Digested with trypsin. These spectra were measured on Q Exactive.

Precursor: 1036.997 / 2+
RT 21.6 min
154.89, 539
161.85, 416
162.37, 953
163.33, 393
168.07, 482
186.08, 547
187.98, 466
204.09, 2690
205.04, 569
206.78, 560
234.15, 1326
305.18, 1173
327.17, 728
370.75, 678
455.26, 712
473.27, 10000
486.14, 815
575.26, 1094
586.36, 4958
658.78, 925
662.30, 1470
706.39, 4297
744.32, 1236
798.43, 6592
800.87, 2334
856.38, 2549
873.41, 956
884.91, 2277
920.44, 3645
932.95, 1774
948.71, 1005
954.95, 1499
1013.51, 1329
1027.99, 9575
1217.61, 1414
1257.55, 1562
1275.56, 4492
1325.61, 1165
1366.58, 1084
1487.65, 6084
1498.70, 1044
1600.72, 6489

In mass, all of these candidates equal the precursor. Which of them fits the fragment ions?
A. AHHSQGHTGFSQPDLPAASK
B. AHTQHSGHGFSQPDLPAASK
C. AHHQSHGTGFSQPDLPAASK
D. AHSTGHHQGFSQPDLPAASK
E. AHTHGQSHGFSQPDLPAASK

Best fit: B

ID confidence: 0.99
Fragment assignments:
- 473.27: y_5+
- 1027.99: parent-H2O++
- 798.43: y_8+
- 1600.72: b_15+
- 1487.65: b_14+
- 586.36: y_6+
- 1275.56: b_12+
- 920.44: b_18++
- 856.38: b_8+
- 800.87: b_15++
- 884.91: b_17++
- 932.95: y_18++
- 1257.55: b_12-H2O+
- 954.95: b_19-H2O++
- 662.30: b_6+
- 1217.61: y_12+
- 1013.51: y_10+
- 234.15: y_2+
- 744.32: b_14++
- 305.18: y_3+
- 575.26: b_5+
- 1498.70: y_15+
- 873.41: y_17-H2O++
- 327.17: internal PAAS
- 455.26: y_5-H2O+